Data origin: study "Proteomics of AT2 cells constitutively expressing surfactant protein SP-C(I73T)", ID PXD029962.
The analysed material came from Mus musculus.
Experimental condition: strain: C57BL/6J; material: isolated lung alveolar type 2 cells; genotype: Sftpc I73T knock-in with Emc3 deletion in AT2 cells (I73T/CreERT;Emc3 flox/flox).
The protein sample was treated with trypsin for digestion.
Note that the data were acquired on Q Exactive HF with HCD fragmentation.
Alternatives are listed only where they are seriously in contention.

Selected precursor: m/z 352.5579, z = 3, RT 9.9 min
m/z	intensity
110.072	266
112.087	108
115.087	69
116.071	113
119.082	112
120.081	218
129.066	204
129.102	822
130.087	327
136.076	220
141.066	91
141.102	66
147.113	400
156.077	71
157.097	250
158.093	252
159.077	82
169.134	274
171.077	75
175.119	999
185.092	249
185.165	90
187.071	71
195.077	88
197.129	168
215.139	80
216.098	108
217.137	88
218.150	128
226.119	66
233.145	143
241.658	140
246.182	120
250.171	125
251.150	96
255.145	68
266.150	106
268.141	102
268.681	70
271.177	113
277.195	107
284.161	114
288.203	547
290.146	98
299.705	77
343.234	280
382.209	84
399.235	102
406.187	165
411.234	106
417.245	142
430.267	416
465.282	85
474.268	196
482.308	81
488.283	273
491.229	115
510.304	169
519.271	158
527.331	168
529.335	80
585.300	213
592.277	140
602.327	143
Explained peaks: 129.102 -> b2^2, 430.267 -> y4, 147.113 -> y1, 130.087 -> y1-NH3, 343.234 -> y3, 510.304 -> b5-NH3, 527.331 -> b5, 246.182 -> y2, 284.161 -> internal VSP, 411.234 -> b4-NH3, 266.150 -> internal VSP-H2O, 399.235 -> internal KGNV, 529.335 -> y5
Top hit: KKGNVVSPVK (confident)
Calculated monoisotopic mass: 1054.6499 Da
Precursor mass error: +1.9 ppm
Intensity explained: 28%
Bonds covered: 6 of 9
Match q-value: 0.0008
Protein match: Pro-cathepsin H (Ctsh, P49935)
Protein positions: 122-131
Protein's organism: Mus musculus
Measured neutral mass: 1054.652 Da
Residues whose order the peaks leave open: G3-V5